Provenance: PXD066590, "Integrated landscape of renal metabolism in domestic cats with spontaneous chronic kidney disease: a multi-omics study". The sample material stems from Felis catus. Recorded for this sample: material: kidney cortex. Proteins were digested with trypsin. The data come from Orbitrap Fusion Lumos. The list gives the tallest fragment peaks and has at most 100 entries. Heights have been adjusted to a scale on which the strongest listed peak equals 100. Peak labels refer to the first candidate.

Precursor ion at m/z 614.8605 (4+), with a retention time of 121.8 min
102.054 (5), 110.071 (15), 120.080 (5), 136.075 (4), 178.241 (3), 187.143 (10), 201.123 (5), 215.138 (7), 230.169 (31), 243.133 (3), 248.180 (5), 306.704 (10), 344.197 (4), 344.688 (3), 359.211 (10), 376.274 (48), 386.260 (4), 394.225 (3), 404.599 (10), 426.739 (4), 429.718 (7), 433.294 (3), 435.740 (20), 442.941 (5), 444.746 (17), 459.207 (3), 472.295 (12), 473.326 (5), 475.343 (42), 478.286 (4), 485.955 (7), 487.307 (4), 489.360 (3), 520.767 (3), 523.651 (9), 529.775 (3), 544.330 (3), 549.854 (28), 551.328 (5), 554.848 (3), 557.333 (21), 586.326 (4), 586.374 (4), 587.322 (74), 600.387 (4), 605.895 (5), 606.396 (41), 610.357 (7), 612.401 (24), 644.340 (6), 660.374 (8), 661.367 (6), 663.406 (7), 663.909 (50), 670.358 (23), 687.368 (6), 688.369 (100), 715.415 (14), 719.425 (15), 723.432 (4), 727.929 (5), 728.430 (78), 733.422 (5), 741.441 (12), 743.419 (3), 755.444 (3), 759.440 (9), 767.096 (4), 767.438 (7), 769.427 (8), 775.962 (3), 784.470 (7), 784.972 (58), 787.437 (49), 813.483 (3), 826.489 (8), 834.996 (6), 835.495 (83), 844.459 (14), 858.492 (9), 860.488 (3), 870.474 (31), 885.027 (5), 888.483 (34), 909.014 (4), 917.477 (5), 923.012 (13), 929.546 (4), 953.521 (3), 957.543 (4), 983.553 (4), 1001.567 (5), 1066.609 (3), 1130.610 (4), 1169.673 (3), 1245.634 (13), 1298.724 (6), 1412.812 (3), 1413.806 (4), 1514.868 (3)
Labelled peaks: 376.274 is y1 +K[TMT6plex] | 475.343 is y2 +V | 612.401 is y3 +H | 306.704 is y3^2 | 741.441 is y4 +E | 549.854 is y5^2 +K[TMT6plex] | 606.396 is y6^2 +I | 404.599 is y6^3 | 663.909 is y7^2 +D | 442.941 is y7^3 | 728.430 is y8^2 +E | 485.955 is y8^3 | 784.972 is y9^2 +L | 523.651 is y9^3 | 835.495 is y10^2 +T | 557.333 is y10^3 | 885.027 is y11^2 +V | 359.211 is b1 +[TMT6plex]-E | 472.295 is b2 +L | 587.322 is b3 +D | 688.369 is b4 +T | 787.437 is b5 +V | 888.483 is b6 +T | 1001.567 is b7 +L | 1130.610 is b8 +E | 1245.634 is b9 +D | 858.492 is b11^2 +IK[TMT6plex] | 923.012 is b12^2 +E | 661.367 is b13^3 +H | 723.432 is y4-H2O | 719.425 is y8-H2O^2 | 775.962 is y9-H2O^2 | 826.489 is y10-H2O^2 | 670.358 is b4-H2O | 769.427 is b5-H2O | 870.474 is b6-H2O | 983.553 is b7-H2O | 660.374 is a4 | 759.440 is a5 | 860.488 is a6 | 610.357 is precursor-H2O^4 | 187.143 is int. TL-CO | 201.123 is int. TV | 215.138 is int. TL | 243.133 is int. LE | 459.207 is int. TLED | 487.307 is int. K[TMT6plex]E | 586.374 is int. DIK[TMT6plex] | 600.387 is int. IK[TMT6plex]E | 715.415 is int. EDIK[TMT6plex] | 102.054 is imm E | 110.071 is imm H | 230.169 is intact tag
Call: [TMT6plex]-ELDTVTLEDIK[TMT6plex]EHVK[TMT6plex], probability 99%
Elemental formula: C101[13C]12H189N22[15N]3O34 | Monoisotopic mass: 2455.4142 Da | Mass error: -0.5 ppm | Bond coverage: 14 of 14 | Taxon: Felis catus | Observed mass: 2455.413 Da | Residues the ladder does not order: none